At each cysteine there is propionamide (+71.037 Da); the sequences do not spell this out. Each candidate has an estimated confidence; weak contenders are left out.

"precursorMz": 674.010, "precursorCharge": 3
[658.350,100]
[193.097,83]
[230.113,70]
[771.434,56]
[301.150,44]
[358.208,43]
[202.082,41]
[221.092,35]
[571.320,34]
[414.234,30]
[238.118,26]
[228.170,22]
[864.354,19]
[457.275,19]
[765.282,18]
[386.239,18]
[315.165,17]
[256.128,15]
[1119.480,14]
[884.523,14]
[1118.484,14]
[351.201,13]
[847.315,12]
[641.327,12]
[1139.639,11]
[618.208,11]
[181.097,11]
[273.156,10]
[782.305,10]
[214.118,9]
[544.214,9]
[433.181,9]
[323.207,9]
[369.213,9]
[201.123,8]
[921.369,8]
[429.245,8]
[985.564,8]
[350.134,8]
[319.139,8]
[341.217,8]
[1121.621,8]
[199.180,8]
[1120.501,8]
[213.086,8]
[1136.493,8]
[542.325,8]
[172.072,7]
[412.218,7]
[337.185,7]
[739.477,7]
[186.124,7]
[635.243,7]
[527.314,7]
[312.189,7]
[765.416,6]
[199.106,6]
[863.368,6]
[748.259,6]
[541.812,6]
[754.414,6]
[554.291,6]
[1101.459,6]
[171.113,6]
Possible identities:
* GYENGNFVGPTIISNVKPN	99%
Molecular formula: C90H138N24O29 | Theoretical neutral mass: 2019.0062 Da | Matched intensity: 86% | Bonds covered: 14 of 18 | Species: Bos taurus | Precursor neutral mass: 2019.008 Da | Specificity: one end was not made by the enzyme
Labelled peaks:
171.113,PT-CO internal
172.072,NG internal
181.097,PT-H2O internal
186.124,NV-CO internal
193.097,a2
199.106,PT internal
201.123,IS internal
202.082,SN internal
213.086,y2-NH3
214.118,NV internal
221.092,b2
228.170,VK internal
230.113,y2
238.118,GPT-H2O internal
256.128,GPT internal
301.150,SNV internal
312.189,PTI internal
315.165,ISN internal
319.139,GNF internal
350.134,b3
358.208,y3
369.213,GPTI internal
414.234,ISNV internal
429.245,SNVK internal
433.181,NGNF internal
457.275,y4
541.812,y10^2
554.291,y5-NH3
571.320,y5
618.208,b6-NH3
635.243,b6
641.327,y6-NH3
658.350,y6
754.414,y7-NH3
765.282,b7-NH3
771.434,y7
782.305,b7
863.368,b8-H2O
864.354,b8-NH3
884.523,y8
921.369,b9-NH3
985.564,y9
1118.484,b11-H2O
1119.480,b11-NH3
1121.621,y11-H2O
1136.493,b11
1139.639,y11

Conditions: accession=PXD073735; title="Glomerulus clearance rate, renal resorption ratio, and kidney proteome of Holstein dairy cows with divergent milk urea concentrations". organism=Bos taurus. The sample: strain: German Holstein; material: kidney cortex and medulla; medium: total mixed ration, 15% crude protein. Enzymatic digestion was performed using trypsin. Measured on Q Exactive HF.